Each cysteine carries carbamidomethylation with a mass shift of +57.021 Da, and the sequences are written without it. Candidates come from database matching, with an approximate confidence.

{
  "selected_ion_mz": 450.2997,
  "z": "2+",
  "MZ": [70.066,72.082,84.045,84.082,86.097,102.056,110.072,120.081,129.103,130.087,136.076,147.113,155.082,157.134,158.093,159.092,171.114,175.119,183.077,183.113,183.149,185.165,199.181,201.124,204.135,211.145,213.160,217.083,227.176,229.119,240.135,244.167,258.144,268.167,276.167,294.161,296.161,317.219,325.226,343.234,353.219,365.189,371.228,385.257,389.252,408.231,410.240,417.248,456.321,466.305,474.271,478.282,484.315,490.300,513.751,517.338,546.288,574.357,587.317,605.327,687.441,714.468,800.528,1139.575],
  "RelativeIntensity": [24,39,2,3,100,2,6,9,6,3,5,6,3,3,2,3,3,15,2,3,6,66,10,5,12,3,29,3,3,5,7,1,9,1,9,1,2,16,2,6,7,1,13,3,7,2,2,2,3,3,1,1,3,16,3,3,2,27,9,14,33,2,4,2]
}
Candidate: VLIGSIIGK (almost certain, 99%)
Mods: none
Calculated mass: 898.5852 Da
Mass error: -0.3 ppm
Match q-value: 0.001
From protein: K Homology domain-containing protein (SMACR_04885, A0A8S8ZYY1)
Residues: 217-225
Measured neutral mass: 898.585 Da
Identified fragments: 72.082 -> imm. V | 84.082 -> imm. K-17 | 86.097 -> imm. L/I | 129.103 -> y1-18 | 130.087 -> y1-17 | 147.113 -> y1 | 171.114 -> IG internal | 183.113 -> SI-18 internal | 185.165 -> a2 | 199.181 -> LI-28 internal | 201.124 -> SI internal | 204.135 -> y2 | 213.160 -> b2 | 227.176 -> LI internal | 240.135 -> IGS-18 internal | 258.144 -> IGS internal | 317.219 -> y3 | 371.228 -> LIGS internal | 517.338 -> y5 | 574.357 -> y6 | 687.441 -> y7 | 800.528 -> y8

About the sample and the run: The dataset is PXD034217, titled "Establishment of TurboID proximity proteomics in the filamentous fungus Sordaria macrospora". Species sampled: Sordaria macrospora. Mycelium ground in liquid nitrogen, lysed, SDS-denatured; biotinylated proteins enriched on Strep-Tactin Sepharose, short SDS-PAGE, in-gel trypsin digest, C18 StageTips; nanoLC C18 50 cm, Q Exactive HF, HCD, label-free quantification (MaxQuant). Sample conditions: material: mycelium; medium: Sordaria Westergaard's medium with 50 nM biotin and 40 mg/L arginine; time: 4 days growth; treatment: biotin boost 10 µM, 30 min; extract: biotin affinity purification (Strep-Tactin). Digestion enzyme: trypsin. Run on Q Exactive HF. Fragment m/z values are singly charged equivalents where a charge could be assigned, and as recorded otherwise.